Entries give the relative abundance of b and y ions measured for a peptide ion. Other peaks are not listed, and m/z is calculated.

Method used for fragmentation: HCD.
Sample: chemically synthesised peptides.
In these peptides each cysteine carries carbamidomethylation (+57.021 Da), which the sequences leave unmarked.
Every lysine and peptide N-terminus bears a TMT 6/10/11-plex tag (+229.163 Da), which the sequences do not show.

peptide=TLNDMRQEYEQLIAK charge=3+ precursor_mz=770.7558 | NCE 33
331.22 9 b1
376.28 16 y1
444.30 4 b2
447.31 32 y2
480.76 6 b6²⁺
558.34 5 b3
560.40 23 y3
609.31 9 b8²⁺
673.37 62 b4
673.48 9 y4
690.84 3 b9²⁺
753.93 3 y10²⁺
755.36 14 b10²⁺
801.54 9 y5
804.41 5 b5
819.45 100 y11²⁺
875.94 19 b12²⁺
930.58 5 y6
932.48 12 b13²⁺
933.98 3 y13²⁺
968.00 6 b14²⁺
990.52 5 y14²⁺
1093.65 7 y7
1222.69 2 y8
1350.75 1 y9
1509.72 1 b10

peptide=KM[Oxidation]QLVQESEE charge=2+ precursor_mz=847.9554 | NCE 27
148.06 3 y1
277.10 3 y2
364.14 5 y3
493.18 4 y4
537.84 46 b5²⁺
587.43 9 b1
601.87 56 b6²⁺
621.24 15 y5
666.39 99 b7²⁺
709.91 53 b8²⁺
720.30 4 y6
734.46 4 b2
774.43 100 b9²⁺
833.39 2 y7
862.52 4 b3
975.61 6 b4
1074.67 15 b5
1202.73 4 b6
1331.78 2 b7

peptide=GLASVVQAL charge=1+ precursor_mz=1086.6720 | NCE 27
287.19 3 b1
331.20 2 y3
400.28 13 b2
471.31 23 b3
558.34 32 b4
657.41 85 b5
756.48 100 b6
884.54 79 b7
955.58 69 b8

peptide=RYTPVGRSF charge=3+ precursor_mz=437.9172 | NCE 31
166.09 18 y1
193.64 25 b1²⁺
253.12 11 y2
275.17 5 b2²⁺
325.69 14 b3²⁺
331.68 19 y6²⁺
374.22 67 b4²⁺
386.27 6 b1
423.76 14 b5²⁺
452.27 11 b6²⁺
466.24 48 y4
565.31 61 y5
662.36 100 y6
763.41 12 y7
926.47 10 y8

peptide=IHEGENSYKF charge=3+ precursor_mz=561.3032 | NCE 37
166.09 12 y1
240.66 28 b2²⁺
305.18 27 b3²⁺
333.69 54 b4²⁺
343.25 42 b1
398.21 44 b5²⁺
455.24 33 b6²⁺
480.31 78 b2
498.75 12 b7²⁺
523.34 100 y2
609.36 29 b3
666.38 18 b4
686.41 49 y3
773.44 43 y4
795.42 22 b5
887.48 24 y5
909.46 10 b6
996.49 4 b7
1016.53 4 y6
1073.55 7 y7
1159.56 2 b8

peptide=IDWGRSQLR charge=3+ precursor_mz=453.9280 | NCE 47
175.12 100 y1
288.20 16 y2
330.20 2 y5²⁺
343.25 38 b1
358.71 6 y6²⁺
416.26 10 y3
429.25 9 b5²⁺
451.75 29 y7²⁺
458.28 97 b2
472.76 3 b6²⁺
503.29 33 y4
509.26 1 y8²⁺
536.79 2 b7²⁺
644.36 5 b3
701.38 7 b4

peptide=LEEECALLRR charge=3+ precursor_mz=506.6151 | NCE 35
166.11 2 y2²⁺
175.12 100 y1
222.66 6 y3²⁺
279.20 8 y4²⁺
314.72 12 y5²⁺
331.22 7 y2
343.25 26 b1
394.73 74 y6²⁺
444.30 21 y3
459.25 48 y7²⁺
472.30 60 b2
523.77 20 y8²⁺
557.39 12 y4
588.30 15 y9²⁺
601.34 78 b3
628.43 8 y5
672.36 48 b9²⁺
730.38 70 b4
788.46 2 y6
890.41 13 b5
961.45 13 b6
1074.53 5 b7

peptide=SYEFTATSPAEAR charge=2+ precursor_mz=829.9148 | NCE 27
175.12 32 y1
246.16 100 y2
317.20 31 b1
375.20 3 y3
480.27 22 b2
543.29 16 y5
609.31 57 b3
630.32 15 y6
731.37 17 y7
756.38 30 b4
802.41 23 y8
857.42 25 b5
903.45 30 y9
928.46 24 b6
1029.51 29 b7
1050.52 46 y10
1116.54 41 b8
1179.56 24 y11
1284.63 9 b10
1342.63 28 y12
1413.67 48 b11
1484.71 17 b12

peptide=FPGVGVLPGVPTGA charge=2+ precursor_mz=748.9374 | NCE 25
248.12 5 y3
345.18 100 y4
377.24 4 b1
444.25 1 y5
598.32 39 y7
630.38 3 b4
687.40 4 b5
711.40 6 y8
786.47 24 b6
899.56 71 b7
1053.63 8 b9
1152.70 83 b10

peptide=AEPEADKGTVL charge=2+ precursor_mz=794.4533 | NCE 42
231.17 14 y2
301.21 74 b1
430.25 100 b2
527.30 5 b3
600.34 5 b7²⁺
628.85 8 b8²⁺
656.35 22 b4
679.37 11 b9²⁺
727.38 9 b5
728.91 6 b10²⁺
746.50 33 y5
842.41 34 b6
861.52 7 y6
932.56 8 y7
1061.60 2 y8
1158.66 18 y9
1287.70 2 y10

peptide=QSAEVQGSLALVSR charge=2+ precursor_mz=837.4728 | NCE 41
175.12 60 y1
262.15 16 y2
358.23 57 b1
361.22 10 y3
445.26 35 b2
474.30 9 y4
515.31 1 y10²⁺
516.30 30 b3
545.34 12 y5
645.34 100 b4
658.42 7 y6
744.41 46 b5
802.48 17 y8
872.47 18 b6
929.49 10 b7
930.54 14 y9
1016.52 23 b8
1029.61 22 y10
1129.61 7 b9
1158.65 8 y11
1200.64 9 b10
1229.68 9 y12
1313.73 2 b11
1316.72 19 y13

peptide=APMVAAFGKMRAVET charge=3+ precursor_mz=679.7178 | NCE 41
120.07 6 y1
301.21 100 b1
398.26 6 b2
529.30 42 b3
560.82 2 y8²⁺
575.31 5 y5
628.37 35 b4
634.36 5 y9²⁺
666.40 7 b9²⁺
669.87 4 y10²⁺
699.41 26 b5
705.39 9 y11²⁺
706.36 5 y6
731.92 4 b10²⁺
754.93 8 y12²⁺
770.44 18 b6
820.45 4 y13²⁺
868.97 40 y14²⁺
917.51 2 b7
974.53 4 b8
1063.61 1 y7
1120.63 9 y8
1267.70 8 y9
1338.74 9 y10
1409.78 12 y11
1508.85 4 y12